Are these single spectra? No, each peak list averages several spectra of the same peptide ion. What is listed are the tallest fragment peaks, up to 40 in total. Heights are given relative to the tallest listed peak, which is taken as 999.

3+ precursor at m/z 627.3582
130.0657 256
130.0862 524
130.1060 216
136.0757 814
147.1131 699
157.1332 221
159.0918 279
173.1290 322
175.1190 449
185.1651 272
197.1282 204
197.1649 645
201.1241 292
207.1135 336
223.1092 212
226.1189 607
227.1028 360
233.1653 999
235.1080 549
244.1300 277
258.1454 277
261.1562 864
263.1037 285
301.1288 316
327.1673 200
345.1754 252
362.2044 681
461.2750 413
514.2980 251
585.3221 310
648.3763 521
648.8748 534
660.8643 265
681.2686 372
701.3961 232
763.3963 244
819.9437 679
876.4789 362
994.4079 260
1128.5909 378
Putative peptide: KILDDLRHLESVVTNK, 0.99
Modified residues: none | Calculated monoisotopic mass: 1879.0527 Da | Intensity explained: 42% | Order not shown by the fragments: L6-S11
Ions assigned: 147.1131: y1; 261.1562: y2; 362.2044: y3; 461.2750: y4; 648.3763: y11(2+); 763.3963: y13(2+); 819.9437: y14(2+); 876.4789: y15(2+); 585.3221: b5; 660.8643: b11(2+); 130.0862: y1-NH3; 244.1300: y2-NH3; 345.1754: y3-NH3; 701.3961: b12-H2O(2+); 648.8748: y11(2+) isotope

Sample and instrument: Sample origin: Escherichia coli. Dissociation method: HCD.